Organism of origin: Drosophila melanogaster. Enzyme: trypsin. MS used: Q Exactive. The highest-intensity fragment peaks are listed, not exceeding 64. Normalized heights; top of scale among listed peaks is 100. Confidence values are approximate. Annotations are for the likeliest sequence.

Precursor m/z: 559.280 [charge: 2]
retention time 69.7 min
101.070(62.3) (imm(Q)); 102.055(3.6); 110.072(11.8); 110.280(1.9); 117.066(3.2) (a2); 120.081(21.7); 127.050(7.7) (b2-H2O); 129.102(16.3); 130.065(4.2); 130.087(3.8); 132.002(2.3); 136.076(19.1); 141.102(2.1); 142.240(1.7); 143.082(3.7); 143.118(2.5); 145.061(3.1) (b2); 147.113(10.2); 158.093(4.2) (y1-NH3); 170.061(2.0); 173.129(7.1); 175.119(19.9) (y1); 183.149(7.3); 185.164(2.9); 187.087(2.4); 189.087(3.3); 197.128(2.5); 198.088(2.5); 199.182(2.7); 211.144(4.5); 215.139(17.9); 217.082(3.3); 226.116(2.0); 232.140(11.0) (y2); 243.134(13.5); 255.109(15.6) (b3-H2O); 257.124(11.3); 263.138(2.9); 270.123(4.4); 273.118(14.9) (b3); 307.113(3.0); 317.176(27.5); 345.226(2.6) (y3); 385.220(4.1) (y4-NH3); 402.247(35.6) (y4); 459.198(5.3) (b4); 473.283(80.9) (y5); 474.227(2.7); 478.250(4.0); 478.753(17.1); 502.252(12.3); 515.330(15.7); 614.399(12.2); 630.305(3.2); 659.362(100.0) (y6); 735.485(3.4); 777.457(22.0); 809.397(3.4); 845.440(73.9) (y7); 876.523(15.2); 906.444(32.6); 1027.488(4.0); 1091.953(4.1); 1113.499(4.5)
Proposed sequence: GSQWWAGLGR - 99%
Calculated monoisotopic mass: 1116.5465 Da | Matched intensity: 54% | Bonds covered: 8 of 9 | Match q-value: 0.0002 | Source protein: NADH dehydrogenase (Ubiquinone) 51 kDa subunit-like 2, isoform A (ND-51L2, A1Z9Z7) | Protein positions: 281-290 | Observed mass: 1116.545 Da | Order not fixed by the main ion series: G1-S2